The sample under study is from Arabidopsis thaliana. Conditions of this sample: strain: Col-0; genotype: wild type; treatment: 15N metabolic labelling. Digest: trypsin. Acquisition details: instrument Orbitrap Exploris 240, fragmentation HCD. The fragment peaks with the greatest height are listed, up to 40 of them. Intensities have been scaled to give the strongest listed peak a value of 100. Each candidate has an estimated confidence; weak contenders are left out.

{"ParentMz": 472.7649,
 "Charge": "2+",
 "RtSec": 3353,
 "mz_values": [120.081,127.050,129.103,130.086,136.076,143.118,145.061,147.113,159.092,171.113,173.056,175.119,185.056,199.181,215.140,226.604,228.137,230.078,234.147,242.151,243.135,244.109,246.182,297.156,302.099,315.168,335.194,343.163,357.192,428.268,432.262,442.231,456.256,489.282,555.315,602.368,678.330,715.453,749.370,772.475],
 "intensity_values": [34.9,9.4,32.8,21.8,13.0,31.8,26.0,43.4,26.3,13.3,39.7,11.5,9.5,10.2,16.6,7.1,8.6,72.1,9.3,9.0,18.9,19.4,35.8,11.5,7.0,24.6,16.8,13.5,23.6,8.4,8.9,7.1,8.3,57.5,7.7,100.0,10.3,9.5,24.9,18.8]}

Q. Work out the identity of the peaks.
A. 129.103 is y1-H2O; 130.086 is y1-NH3; 143.118 is int. GI-CO; 145.061 is a2; 147.113 is y1; 159.092 is imm(W); 171.113 is int. GI; 173.056 is b2; 228.137 is int. GGI; 230.078 is b3; 244.109 is int. GW; 246.182 is y2; 315.168 is a4; 343.163 is b4; 357.192 is int. LGW; 432.262 is y3; 489.282 is y4; 602.368 is y5; 715.453 is y6; 772.475 is y7

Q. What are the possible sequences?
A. DGGILGWVK - 0.99

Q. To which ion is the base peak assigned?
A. The ion y5 accounts for m/z 602.368: the last 5 residues (LGWVK), charge 1+.